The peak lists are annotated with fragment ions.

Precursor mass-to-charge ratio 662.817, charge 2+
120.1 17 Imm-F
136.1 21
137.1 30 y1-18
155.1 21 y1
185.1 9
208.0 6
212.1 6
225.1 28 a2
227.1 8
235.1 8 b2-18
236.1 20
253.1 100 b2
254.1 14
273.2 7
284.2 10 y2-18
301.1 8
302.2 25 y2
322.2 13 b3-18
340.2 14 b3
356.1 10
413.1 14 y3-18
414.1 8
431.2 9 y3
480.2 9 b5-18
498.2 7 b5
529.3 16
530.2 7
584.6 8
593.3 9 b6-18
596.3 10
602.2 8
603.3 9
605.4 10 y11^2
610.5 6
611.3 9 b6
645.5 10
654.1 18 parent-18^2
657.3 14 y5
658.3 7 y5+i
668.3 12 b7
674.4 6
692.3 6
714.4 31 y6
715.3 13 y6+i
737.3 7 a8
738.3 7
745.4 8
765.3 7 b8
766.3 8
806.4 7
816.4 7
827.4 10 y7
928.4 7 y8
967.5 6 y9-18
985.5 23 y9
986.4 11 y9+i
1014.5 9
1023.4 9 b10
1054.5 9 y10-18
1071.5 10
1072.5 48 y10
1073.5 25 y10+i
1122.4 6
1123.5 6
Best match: DHSGTLGPEEFK[+8.0142]
Reliability: almost certain, 99%
PTMs: a heavy SILAC label on K12; Elemental formula: C51[13C]6H85N13[15N]2O21; Monoisotopic mass: 1323.6186 Da; From protein: Alpha-actinin-1 (ACTN1, P12814); Residues: 761-772; Residues the ladder does not order: none

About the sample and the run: Material from Homo sapiens was analysed. Instrument for these spectra: Orbitrap Fusion. MS2 resolution: low (0.5 m/z tolerance).